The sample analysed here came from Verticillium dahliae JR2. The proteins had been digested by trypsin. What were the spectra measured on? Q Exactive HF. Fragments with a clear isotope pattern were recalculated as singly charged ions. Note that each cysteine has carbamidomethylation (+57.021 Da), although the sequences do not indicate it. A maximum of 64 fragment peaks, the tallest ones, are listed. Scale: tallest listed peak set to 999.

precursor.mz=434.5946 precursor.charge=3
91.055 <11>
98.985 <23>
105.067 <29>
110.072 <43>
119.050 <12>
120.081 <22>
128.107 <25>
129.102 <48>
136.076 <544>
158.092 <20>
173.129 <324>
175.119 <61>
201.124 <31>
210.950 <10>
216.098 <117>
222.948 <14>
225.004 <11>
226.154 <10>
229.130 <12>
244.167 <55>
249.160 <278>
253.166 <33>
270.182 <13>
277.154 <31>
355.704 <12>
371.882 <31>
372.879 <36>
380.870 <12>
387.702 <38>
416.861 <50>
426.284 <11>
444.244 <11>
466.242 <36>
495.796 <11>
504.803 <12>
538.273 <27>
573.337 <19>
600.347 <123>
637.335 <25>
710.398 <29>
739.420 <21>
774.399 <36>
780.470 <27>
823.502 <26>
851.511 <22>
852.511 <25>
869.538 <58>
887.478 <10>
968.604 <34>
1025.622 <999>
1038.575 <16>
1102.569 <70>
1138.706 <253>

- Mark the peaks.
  {"175.119": "y1", "600.347": "y6", "869.538": "y8", "968.604": "y9", "1025.622": "y10", "1138.706": "y11", "277.154": "b2", "158.092": "y1-NH3", "229.130": "y2-NH3", "739.420": "y7-NH3", "852.511": "y8-NH3", "504.803": "y10-NH3(2+)", "249.160": "a2", "270.182": "internal LGV", "426.284": "internal GVLR", "136.076": "imm(Y)"}

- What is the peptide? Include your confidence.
  - YLGVLRPSAVAR | 99%